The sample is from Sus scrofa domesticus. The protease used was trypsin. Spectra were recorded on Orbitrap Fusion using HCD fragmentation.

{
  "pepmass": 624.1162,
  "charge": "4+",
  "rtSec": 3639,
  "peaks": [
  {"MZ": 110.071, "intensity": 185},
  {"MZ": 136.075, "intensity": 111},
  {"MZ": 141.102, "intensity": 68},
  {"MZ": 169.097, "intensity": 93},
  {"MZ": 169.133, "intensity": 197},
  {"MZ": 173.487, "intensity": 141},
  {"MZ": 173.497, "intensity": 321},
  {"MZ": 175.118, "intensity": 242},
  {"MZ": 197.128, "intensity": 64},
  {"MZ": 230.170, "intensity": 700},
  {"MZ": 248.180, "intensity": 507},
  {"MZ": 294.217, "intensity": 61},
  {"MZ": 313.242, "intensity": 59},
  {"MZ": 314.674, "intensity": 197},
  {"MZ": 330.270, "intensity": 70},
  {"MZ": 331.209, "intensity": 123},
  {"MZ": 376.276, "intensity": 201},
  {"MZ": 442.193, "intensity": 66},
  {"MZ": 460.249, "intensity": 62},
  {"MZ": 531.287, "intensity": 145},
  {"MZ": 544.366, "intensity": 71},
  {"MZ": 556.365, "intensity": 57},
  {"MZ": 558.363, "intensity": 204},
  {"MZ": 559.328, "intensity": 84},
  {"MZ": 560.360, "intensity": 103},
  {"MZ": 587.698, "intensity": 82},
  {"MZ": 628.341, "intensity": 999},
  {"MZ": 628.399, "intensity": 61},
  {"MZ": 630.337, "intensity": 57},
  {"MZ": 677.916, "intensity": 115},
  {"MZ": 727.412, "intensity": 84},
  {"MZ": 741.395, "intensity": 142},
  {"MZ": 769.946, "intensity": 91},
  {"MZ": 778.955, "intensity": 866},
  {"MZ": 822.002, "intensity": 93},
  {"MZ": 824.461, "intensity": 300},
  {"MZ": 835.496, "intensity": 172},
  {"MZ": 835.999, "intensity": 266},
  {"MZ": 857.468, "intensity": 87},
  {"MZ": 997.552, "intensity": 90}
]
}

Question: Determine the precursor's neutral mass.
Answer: Applying (m/z − 1.00728) × 4 yields 2492.436 Da.

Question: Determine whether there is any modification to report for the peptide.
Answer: Yes. Reportable: a TMT 6/10/11-plex tag on K3 and a TMT 6/10/11-plex tag on K6.

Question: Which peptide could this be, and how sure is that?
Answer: TTK[TMT6plex]PTK[TMT6plex]PAASDLPVPAEGVR [secure, 99%]

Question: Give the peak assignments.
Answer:
  628.341 y6
  778.955 b11++
  230.170 cleaved tag
  824.461 y8
  835.999 b12++ isotope
  175.118 y1
  558.363 b6++
  169.133 internal PV-CO
  314.674 y6++
  835.496 b12++
  531.287 y5
  331.209 y3
  560.360 b3
  169.097 internal PA
  769.946 b11-H2O++
  727.412 y7
  141.102 internal PA-CO
  442.193 internal PAASD
  197.128 internal PV
  460.249 y4
  556.365 internal TK[TMT6plex]P

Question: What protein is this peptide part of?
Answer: Caldesmon 1 (CALD1, A0A8D0S0Y4), residues 769 to 788; number of other genes with the same peptide: 22.

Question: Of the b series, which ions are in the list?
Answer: b3, b6, b11 and b12.

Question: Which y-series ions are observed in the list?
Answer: y1, y3, y4, y5, y6, y7 and y8.